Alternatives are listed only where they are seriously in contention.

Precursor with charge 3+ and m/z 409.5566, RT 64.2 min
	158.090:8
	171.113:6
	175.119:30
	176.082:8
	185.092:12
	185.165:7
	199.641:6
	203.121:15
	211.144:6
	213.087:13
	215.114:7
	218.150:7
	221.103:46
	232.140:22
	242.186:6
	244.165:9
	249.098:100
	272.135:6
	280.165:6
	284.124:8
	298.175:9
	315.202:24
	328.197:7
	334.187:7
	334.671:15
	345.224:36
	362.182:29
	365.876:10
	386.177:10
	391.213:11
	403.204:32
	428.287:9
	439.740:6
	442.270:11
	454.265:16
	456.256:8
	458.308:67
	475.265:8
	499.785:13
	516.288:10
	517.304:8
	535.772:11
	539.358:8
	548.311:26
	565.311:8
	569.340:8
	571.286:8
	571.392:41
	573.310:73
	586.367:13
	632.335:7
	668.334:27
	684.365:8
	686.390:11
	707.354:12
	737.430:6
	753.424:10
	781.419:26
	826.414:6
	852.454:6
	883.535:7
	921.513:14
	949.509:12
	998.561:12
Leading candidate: MPDAIRDLPAK 90%
Modified residues: none
Elemental formula: C53H91N15O16S
Calculated monoisotopic mass: 1225.6489 Da
Precursor mass error: -0.8 ppm
Intensity explained: 12%
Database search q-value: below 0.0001
Taxon: Ruegeria pomeroyi
Fragment assignments: 218.150 y2, 298.175 y3-NH3, 315.202 y3, 365.876 y10+++, 428.287 y4, 442.270 y8++, 499.785 y9++, 548.311 y10++, 883.535 y8, 998.561 y9
Probable co-eluting peptide: LKSPLIGINNR (3+, m/z 408.92): 175.119 y1, 242.186 b2, 403.204 y3, 516.288 y4, 539.358 b5, 573.310 y5, 686.390 y6

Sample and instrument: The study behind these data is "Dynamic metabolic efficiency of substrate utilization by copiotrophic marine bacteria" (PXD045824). The study covers Alteromonas macleodii and Ruegeria pomeroyi DSS-3. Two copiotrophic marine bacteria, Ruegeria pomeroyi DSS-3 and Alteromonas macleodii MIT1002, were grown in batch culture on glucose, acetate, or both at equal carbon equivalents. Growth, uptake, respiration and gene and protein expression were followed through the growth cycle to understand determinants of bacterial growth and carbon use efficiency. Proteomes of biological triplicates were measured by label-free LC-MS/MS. Sample details: strain: DSS-3; material: cells; medium: glucose + acetate. The sample was digested using trypsin. Instrument used: Orbitrap Fusion.